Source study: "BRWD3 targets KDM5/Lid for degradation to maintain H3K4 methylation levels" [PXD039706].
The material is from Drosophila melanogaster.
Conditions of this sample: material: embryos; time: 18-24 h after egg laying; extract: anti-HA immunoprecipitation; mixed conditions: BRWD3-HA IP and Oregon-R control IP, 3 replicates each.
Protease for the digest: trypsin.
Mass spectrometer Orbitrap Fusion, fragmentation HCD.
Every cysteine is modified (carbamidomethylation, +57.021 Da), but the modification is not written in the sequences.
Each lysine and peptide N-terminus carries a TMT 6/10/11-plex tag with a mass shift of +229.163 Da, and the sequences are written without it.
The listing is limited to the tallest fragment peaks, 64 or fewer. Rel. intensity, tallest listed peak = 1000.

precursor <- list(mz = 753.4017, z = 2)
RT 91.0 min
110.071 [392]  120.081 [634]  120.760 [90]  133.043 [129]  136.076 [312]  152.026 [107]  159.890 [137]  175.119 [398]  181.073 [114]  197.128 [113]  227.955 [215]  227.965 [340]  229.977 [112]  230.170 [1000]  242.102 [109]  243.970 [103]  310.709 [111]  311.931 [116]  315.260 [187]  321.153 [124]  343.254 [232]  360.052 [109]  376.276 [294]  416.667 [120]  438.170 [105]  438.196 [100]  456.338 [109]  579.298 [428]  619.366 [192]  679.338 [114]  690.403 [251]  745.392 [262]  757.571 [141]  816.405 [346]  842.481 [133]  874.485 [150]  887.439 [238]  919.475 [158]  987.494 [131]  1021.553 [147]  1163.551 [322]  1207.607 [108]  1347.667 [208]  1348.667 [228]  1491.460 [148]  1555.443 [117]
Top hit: LFEAPSFFYR
P(correct): 99%
Close rivals: nothing close
Precursor error: -1.9 ppm | Intensity explained: 47% | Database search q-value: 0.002 | Source protein: polynucleotide adenylyltransferase (hrg, A0A0B4KG96) | Protein positions: 369-378 | Protein's organism: Drosophila melanogaster | Residues whose order the peaks leave open: F2-E3, P5-S6, F8-Y9
Annotation: y1 +R 175.119; y6 816.405; y7 +A 887.439; y9 +FE 1163.551; b1 +L 343.254; b3 +FE 619.366; b4 +A 690.403; b6 +PS 874.485; b7 +F 1021.553; y2-NH3 321.153; a1 315.260; imm. F 120.081; imm. Y 136.076; cleaved tag 230.170